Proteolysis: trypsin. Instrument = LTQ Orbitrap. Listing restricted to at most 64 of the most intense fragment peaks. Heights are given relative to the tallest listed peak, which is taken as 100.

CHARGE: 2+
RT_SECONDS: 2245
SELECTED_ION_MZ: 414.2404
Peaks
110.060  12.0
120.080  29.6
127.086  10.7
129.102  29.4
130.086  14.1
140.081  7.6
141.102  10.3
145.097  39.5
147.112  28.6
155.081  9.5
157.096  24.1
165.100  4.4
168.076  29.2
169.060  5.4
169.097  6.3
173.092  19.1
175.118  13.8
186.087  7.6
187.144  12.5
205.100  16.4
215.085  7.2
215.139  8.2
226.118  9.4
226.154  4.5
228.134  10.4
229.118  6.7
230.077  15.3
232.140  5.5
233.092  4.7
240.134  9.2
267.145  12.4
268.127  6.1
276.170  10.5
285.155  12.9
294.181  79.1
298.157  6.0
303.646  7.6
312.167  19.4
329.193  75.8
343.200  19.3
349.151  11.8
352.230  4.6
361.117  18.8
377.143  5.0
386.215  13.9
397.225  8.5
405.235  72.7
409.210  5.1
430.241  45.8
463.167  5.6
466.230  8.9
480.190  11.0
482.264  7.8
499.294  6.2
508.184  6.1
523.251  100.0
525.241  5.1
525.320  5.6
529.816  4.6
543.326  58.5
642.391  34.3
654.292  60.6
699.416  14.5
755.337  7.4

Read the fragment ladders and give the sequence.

The precursor at m/z 414.2404, charge 2+, has a neutral mass of 826.466 Da.

The y ions, taken from the C-terminus, build up from water plus a proton (19.018):
y1 175.118: +156.100 = R
y2 232.140: +57.022 = G
y3 329.193: +97.053 = P
y4 430.241: +101.048 = T
y5 543.326: +113.085 = L/I
y6 642.391: +99.065 = V
y7 699.416: +57.025 = G
Step from the last y ion to MH+: 128.06 = Q

With a proton (1.007) as the starting point, the b ladder from the N-terminus reads:
b2 186.087: +185.080 = a mass that would fit A + N, or G + Q
b3 285.155: +99.068 = V
b5 499.294: +214.139 = a mass that would fit L/I + T
Step from the last b ion to MH+ less water: 310.17 = a gap (residues unknown)

The matched peptide is QGVLTPGR, calculated mass 826.466 Da. Telling L from I takes more than these masses.

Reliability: 0.99
Fragment annotation:
y3: 329.19
prec-H2O++: 405.24
y5: 543.33
y4: 430.24
y6: 642.39
b2-H2O: 168.08
y3-NH3: 312.17
y7: 699.42
y1: 175.12
b3: 285.16
b3-H2O: 267.15
b5-NH3: 482.26
b2: 186.09
b5: 499.29
b3-NH3: 268.13
y5-H2O: 525.32
y2: 232.14
b2-NH3: 169.06